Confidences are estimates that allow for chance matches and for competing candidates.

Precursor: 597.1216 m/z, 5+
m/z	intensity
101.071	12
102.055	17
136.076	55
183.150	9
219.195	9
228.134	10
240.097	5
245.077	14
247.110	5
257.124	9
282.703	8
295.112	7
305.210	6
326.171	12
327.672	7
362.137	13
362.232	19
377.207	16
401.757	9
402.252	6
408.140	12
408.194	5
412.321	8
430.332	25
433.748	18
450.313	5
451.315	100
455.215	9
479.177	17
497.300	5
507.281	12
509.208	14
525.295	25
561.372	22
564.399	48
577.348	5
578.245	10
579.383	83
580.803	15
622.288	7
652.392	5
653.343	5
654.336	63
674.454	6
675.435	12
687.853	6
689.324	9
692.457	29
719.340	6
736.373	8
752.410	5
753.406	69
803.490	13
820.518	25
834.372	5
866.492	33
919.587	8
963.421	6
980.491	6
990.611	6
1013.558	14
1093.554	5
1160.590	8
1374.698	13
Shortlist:
1) [+304.2054]-GYEVLFM[+15.9949]VDPIDEYAVQQLK[+304.2054] [99%]
Elemental formula: C123[13C]14H213N29[15N]2O40S | Calculated monoisotopic mass: 2980.5717 Da | Share of listed intensity explained: 68% | Backbone bonds with an ion: 15 of 19 | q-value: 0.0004 | Organism: Phaeodactylum tricornutum | Measured neutral mass: 2980.572 Da | Residues the ladder does not order: V8-D9, P10-E13
Annotated peaks:
immonium Q 101.07
immonium E 102.06
immonium Y 136.08
int. VQ 228.13
int. DE 245.08
int. M[+15.9949]V 247.11
int. QQ 257.12
y2^2 282.70
int. FM[+15.9949] 295.11
intact tag 305.21
int. DPI 326.17
int. M[+15.9949]VD 362.14
b1 362.23
y4-17^2 402.25
int. DEY 408.14
int. LFM[+15.9949] 408.19
y1 451.32
int. PIDE 455.22
int. DEYA 479.18
a2 497.30
b2-18 507.28
b2 525.30
y2 564.40
y7^2 577.35
b3 654.34
y3-17 675.44
y3 692.46
b4 753.41
y4-17 803.49
y4 820.52
b5 866.49
y5 919.59
y6 990.61
b6 1013.56
b7 1160.59
b9 1374.70

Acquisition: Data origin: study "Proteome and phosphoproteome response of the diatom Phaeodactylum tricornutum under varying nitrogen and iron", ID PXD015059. Sampled organism(s): Phaeodactylum tricornutum. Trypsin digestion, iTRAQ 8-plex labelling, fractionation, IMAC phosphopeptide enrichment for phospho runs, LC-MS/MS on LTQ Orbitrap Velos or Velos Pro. Conditions of this sample: material: cells. The digesting enzyme was trypsin. Mass spectrometer: LTQ Orbitrap Velos.